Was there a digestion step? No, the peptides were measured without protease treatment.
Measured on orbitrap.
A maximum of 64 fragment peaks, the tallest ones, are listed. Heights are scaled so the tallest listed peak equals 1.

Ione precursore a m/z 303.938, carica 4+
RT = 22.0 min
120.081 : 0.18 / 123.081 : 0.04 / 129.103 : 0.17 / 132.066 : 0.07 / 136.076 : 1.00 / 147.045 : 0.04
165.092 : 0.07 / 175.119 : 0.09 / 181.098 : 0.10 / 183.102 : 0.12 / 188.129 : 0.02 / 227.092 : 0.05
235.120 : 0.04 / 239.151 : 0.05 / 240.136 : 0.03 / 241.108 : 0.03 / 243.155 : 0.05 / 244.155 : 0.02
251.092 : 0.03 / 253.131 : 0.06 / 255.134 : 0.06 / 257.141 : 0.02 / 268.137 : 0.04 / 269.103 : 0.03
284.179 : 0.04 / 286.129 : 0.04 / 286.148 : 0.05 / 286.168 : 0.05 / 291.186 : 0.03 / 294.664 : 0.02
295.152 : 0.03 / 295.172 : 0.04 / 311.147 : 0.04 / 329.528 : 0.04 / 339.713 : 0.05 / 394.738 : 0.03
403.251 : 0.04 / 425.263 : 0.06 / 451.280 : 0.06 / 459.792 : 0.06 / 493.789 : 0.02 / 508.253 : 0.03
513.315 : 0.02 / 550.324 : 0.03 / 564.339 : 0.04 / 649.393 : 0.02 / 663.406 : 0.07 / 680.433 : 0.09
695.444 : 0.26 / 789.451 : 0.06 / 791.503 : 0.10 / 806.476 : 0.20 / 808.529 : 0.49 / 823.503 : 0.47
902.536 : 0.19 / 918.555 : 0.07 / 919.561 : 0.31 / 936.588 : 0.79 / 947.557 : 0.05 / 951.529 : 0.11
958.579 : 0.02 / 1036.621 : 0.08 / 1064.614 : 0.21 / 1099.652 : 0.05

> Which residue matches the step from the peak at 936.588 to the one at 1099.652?
The gap equals 163.064 and corresponds to tyrosine (Y), which has a residue mass of 163.063.

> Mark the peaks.
425.26 [y3 +HRL], 291.19 [y4^2 +R], 680.43 [y5 +V], 808.53 [y6 +K], 936.59 [y7 +Q], 1099.65 [y8 +Y], 550.32 [y8^2], 564.34 [y4-NH3], 663.41 [y5-NH3], 791.50 [y6-NH3], 919.56 [y7-NH3], 1064.61 [b8-NH3], 136.08 [Imm-Y]

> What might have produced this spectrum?
IYQKVRHRL [99%]

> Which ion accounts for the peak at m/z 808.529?
The annotation at m/z 808.529 is y6, which stands for the last 6 residues (KVRHRL), charge 1+.

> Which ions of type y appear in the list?
y3, y4, y5, y6, y7 and y8.